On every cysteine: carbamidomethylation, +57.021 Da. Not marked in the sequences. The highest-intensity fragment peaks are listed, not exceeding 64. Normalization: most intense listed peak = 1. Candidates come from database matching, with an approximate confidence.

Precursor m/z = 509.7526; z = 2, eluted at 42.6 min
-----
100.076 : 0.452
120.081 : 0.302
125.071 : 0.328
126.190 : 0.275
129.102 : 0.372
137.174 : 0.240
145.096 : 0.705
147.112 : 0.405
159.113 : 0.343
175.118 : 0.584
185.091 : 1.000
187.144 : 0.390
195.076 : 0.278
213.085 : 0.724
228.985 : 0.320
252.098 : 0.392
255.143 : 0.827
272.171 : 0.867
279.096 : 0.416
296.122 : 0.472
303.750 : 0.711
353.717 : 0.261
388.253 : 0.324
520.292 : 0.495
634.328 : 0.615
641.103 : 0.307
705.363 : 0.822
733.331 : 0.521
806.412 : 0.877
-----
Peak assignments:
mz,ion
175.118,y1
272.171,y2
634.328,y5
705.363,y6
806.412,y7
213.085,b2
255.143,y2-NH3
195.076,b2-H2O
296.122,b3-H2O
185.091,a2
120.081,imm(F)
Match: DPTANFTPR [very high, 99%]
Modifications: none
Calculated monoisotopic mass: 1017.4880 Da
Precursor error: +2.6 ppm
Cleavages seen: 5 of 8
Protein match: Glycogen phosphorylase (Glyp, Q9XTL9)
Position in protein: 594-602
Species: Drosophila melanogaster
Observed mass: 1017.491 Da
Order taken from the database: D1-P2, N5-T7

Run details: The sample material stems from Drosophila melanogaster. Recorded for this sample: extract: affinity pull-down. Proteins were digested with trypsin. Tandem mass spectra were obtained on Q Exactive by means of HCD fragmentation.